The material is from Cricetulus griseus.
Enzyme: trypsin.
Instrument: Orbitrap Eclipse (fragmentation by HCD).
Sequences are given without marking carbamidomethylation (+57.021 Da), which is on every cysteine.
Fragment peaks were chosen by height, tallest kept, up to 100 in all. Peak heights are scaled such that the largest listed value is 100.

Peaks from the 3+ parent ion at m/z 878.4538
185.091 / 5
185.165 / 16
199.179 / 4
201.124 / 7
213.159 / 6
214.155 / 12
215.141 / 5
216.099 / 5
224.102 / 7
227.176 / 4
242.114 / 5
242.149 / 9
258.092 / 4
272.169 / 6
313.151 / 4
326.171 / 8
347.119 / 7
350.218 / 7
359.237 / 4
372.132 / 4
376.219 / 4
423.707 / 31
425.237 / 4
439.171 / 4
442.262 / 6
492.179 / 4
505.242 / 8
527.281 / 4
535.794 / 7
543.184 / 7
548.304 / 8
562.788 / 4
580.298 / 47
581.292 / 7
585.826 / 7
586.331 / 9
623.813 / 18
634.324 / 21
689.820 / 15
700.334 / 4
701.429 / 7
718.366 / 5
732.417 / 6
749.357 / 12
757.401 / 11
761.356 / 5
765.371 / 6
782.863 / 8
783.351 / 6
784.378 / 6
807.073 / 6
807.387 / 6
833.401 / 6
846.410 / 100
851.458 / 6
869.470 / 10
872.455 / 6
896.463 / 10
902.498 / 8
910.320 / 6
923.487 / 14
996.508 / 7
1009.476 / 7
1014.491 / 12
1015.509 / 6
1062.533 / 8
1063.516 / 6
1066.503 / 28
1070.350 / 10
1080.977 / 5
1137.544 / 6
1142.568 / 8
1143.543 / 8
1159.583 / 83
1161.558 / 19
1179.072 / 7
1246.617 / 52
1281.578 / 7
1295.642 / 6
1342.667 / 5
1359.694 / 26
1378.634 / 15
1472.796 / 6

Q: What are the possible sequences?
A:
1. QITVIDSPCFIISPCNSSAALALR 0.99

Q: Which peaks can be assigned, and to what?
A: {"a2": 214.155, "b2": 242.149, "b3-NH3": 326.171, "y3": 359.237, "int. PCN": 372.132, "b4-NH3": 425.237, "b4": 442.262, "y11 2+": 580.298, "y12 2+": 623.813, "y7": 701.429, "b7": 757.401, "prec-H2O 3+": 872.455, "y9": 902.498, "b9": 1014.491, "y10": 1062.533, "y11-NH3": 1142.568, "b10-H2O": 1143.543, "y11": 1159.583, "b10": 1161.558, "y12": 1246.617, "y13-NH3": 1342.667, "y13": 1359.694, "y14": 1472.796}
Apparently also in the isolation window: DGSDYEGWCWPGSAGYPDFTNPR, 3+, precursor 878.69. Ions: y2 272.169, y6 749.357, y7 846.410, b8 910.320, y8 1009.476, b9 1070.350, y12 1281.578, y13 1378.634